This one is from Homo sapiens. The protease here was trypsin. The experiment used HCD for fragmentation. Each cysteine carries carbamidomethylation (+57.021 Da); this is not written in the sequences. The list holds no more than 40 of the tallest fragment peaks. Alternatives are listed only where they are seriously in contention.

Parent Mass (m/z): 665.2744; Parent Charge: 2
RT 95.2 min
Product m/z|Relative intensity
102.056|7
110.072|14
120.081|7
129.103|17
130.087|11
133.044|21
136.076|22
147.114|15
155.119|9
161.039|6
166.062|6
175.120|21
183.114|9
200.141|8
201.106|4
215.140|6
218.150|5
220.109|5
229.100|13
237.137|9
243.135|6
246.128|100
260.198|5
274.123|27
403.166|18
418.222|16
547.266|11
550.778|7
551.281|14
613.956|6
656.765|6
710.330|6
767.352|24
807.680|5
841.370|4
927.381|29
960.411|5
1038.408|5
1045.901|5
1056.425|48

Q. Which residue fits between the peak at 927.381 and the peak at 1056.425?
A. The interval measures 129.044 and matches glutamate (E), residue mass 129.043.

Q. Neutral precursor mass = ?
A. Result 1328.534 Da; calc: (m/z − 1.00728) × 2.

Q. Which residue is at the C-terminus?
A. Arginine, written R.

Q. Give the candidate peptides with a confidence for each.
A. CLECGYEGWR
Est. probability: 0.99

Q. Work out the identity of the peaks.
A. 102.056 [E immonium] | 133.044 [a1] | 136.076 [Y immonium] | 175.120 [y1] | 215.140 [internal LE-CO] | 243.135 [internal LE] | 246.128 [a2] | 274.123 [b2] | 403.166 [b3] | 418.222 [y3] | 547.266 [y4] | 656.765 [precursor-NH3++] | 710.330 [y5] | 767.352 [y6] | 927.381 [y7] | 1038.408 [y8-H2O] | 1056.425 [y8]

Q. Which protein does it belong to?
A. Ubiquitin carboxyl-terminal hydrolase 47 (USP47, Q96K76), residues 311 to 320.